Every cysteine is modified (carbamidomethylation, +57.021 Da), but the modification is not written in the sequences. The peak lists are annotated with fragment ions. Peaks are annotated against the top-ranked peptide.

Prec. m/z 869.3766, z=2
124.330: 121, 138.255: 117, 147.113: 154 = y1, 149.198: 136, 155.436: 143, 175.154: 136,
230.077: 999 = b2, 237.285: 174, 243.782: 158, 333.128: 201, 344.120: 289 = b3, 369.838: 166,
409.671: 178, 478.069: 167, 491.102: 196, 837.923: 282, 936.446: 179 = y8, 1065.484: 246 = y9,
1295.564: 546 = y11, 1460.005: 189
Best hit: NDNVTEETMEVEAEK
Assignment confidence: probable
Modified residues: none
Bonds covered: 6 of 14
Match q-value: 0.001
Source protein: ribonucleoside-diphosphate reductase (LOC113496347, A0A7E5VSQ2)
Precursor neutral mass: 1736.739 Da
Order taken from the database: N1-D2, T5-E6, T8-E14

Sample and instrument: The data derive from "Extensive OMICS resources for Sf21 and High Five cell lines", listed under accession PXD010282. The study covers Spodoptera frugiperda and Trichoplusia ni. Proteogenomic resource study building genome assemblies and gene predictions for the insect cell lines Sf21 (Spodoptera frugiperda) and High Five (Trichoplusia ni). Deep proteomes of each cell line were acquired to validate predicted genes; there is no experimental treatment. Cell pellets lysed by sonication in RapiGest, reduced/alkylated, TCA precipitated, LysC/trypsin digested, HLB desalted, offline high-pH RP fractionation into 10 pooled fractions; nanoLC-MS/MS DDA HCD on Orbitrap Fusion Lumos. Recorded for this sample: strain: High Five; material: cells; extract: tryptic peptides, high pH reversed-phase prefractionated; method: MaxQuant Andromeda peak list, HCD FTMS. The digestion used trypsin. These are deconvoluted peaks, so an ion of higher charge, the precursor included, can appear at its 1+ m/z.